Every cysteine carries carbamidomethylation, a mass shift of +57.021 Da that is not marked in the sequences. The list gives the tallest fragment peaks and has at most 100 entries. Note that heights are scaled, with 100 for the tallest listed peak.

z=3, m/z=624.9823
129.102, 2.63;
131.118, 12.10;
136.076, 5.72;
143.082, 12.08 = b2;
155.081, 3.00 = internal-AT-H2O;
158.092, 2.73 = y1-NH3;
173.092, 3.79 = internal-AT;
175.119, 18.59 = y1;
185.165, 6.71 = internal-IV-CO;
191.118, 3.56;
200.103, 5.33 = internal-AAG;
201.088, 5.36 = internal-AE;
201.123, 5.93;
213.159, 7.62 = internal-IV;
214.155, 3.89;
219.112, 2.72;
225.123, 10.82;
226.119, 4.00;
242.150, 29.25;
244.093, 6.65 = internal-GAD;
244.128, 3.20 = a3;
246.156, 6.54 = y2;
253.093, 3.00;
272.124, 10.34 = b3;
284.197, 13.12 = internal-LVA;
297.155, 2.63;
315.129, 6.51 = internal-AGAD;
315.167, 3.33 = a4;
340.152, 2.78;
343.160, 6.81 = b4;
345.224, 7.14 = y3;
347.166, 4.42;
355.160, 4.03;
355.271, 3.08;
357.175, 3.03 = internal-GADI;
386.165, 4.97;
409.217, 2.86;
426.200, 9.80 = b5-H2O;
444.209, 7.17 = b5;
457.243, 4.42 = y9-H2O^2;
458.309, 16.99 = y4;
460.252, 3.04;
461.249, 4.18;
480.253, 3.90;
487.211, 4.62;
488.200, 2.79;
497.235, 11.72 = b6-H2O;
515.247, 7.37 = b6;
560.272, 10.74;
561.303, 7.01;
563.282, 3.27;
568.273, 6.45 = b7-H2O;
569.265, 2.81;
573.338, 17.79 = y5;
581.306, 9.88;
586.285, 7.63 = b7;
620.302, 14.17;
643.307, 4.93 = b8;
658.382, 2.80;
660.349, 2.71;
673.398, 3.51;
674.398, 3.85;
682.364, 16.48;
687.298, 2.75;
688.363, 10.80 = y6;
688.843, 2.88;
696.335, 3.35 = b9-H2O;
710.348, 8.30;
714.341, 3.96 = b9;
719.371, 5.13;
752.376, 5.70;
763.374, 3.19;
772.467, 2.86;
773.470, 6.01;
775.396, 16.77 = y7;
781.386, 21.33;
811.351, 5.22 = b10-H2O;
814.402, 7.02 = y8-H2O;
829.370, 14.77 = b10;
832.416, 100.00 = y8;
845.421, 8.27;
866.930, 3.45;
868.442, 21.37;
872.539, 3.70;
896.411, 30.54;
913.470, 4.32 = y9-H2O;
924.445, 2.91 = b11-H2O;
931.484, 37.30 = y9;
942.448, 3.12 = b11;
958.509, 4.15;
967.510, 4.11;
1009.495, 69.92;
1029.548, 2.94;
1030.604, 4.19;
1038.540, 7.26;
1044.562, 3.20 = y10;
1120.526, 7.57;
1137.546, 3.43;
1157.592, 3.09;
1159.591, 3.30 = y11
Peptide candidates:
1) AAEATAAGADIVGSDDLVAR - 0.99
Cleavages seen: 18 of 19
Protein match: Large ribosomal subunit protein uL1 (rplA, Q0RRT5)
Location: 83-102
Taxon: Frankia alni
Measured neutral mass: 1871.925 Da
Residues the ladder does not order: none
Likely co-fragmented peptide: IQLDAETFTGR, 2+, precursor 625.82. Ions: 242.15 [b2], 480.25 [y4], 581.31 [y5], 710.35 [y6], 781.39 [y7], 896.41 [y8], 1009.50 [y9], 1137.55 [y10]

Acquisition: The sample under study is from Frankia alni ACN14a. Proteins briefly run into SDS-PAGE, excised as a single band, trypsin-digested; peptides analysed by nanoLC-MS/MS on a Q Exactive HF. Conditions of this sample: strain: ACN14a. The peptides result from digestion with trypsin.